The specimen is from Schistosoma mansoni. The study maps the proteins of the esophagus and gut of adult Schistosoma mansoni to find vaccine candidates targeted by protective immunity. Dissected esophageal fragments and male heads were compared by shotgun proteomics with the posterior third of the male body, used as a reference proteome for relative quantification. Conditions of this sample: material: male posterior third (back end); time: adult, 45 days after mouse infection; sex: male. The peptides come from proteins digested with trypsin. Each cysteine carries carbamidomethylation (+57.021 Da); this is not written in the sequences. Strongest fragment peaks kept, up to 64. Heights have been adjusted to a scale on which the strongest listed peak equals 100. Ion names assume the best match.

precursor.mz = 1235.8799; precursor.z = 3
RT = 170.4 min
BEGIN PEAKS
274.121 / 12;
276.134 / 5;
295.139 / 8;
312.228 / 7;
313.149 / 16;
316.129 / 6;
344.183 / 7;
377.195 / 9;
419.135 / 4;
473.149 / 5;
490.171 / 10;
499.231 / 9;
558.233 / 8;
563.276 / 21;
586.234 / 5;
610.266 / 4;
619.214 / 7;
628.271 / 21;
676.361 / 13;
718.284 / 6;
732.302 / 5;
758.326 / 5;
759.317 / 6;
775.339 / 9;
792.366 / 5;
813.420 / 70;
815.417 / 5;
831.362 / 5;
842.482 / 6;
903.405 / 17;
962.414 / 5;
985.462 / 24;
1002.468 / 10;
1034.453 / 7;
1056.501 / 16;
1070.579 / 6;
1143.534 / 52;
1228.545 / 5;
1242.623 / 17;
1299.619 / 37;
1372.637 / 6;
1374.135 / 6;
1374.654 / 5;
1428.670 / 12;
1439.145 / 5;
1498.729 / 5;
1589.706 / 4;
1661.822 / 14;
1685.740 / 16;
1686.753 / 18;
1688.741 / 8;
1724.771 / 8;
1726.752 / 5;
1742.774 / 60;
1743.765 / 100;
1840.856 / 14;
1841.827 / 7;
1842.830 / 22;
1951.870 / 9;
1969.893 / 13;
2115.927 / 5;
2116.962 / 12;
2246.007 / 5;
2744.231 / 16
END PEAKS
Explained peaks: {"y3 +MAR": 377.195, "y4 +W": 563.276, "y5 +L": 676.361, "y6 +H": 813.420, "y8 +GD": 985.462, "y9 +A": 1056.501, "y10 +S": 1143.534, "y11 +V": 1242.623, "y12 +G": 1299.619, "y13 +E": 1428.670, "y15 +PC": 1685.740, "y16 +G": 1742.774, "y17 +V": 1841.827, "y18 +Q": 1969.893, "y19 +F": 2116.962, "y20 +E": 2246.007, "y24": 2744.231, "y24^2+": 1372.637, "b2 +IC": 274.121, "b7": 732.302, "b8 +V": 831.362, "b9 +M": 962.414, "y16-H2O": 1724.771, "y18-H2O": 1951.870, "b6-NH3": 586.234, "internal FQ": 276.134, "internal PSQ-H2O": 295.139, "internal PSQ": 313.149, "internal WE": 316.129, "internal CGSN": 419.135, "internal PSQW": 499.231, "internal PSQWE": 628.271, "internal PSQWEF": 775.339, "y15 M+1": 1686.753, "y16 M+1": 1743.765}
Ranked matches:
1. ICGSNAEVMPSQWEFQVGPCEGVSAGDHLWMAR (high, 99%)
Modified residues: only the fixed ones | Formula: C159H237N45O50S4 | Explained intensity: 75% | Backbone bonds with an ion: 20 of 32 | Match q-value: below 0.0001 | Neutral mass: 3704.618 Da | Order not shown by the fragments: I1-C2, G3-E7, P10-W13, P19-C20, G26-D27, M31-R33